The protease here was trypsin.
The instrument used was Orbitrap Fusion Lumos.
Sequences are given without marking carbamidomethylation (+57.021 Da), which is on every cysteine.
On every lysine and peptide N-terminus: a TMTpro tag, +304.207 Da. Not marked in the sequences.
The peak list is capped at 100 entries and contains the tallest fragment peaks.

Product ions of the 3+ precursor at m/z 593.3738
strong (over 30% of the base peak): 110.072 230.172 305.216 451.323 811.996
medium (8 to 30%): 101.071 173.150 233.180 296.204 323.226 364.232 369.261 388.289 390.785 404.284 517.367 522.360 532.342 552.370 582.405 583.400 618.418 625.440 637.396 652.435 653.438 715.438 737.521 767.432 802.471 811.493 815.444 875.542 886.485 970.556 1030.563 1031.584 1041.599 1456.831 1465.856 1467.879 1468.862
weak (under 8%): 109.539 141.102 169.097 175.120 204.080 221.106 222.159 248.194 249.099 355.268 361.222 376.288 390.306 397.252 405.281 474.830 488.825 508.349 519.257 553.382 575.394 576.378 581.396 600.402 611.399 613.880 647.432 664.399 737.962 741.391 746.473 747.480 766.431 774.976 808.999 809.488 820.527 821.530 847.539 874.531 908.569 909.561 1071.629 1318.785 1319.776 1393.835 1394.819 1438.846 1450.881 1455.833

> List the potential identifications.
{"KAPASYTK": "99%"}

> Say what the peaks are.
305.216 whole tag | 369.261 b1^2 | 451.323 y1 | 488.825 b4^2 | 532.342 b5^2 | 552.370 y2 | 613.880 b6^2 | 664.399 b7^2 | 715.438 y3 | 737.521 b1 | 802.471 y4 | 970.556 y6 | 1041.599 y7
Apparently also in the isolation window: VLTQQHEDAK (3+), giving 517.367 b2 | 522.360 y2 | 618.418 b3 | 746.473 b4 | 766.431 y4 | 874.531 b5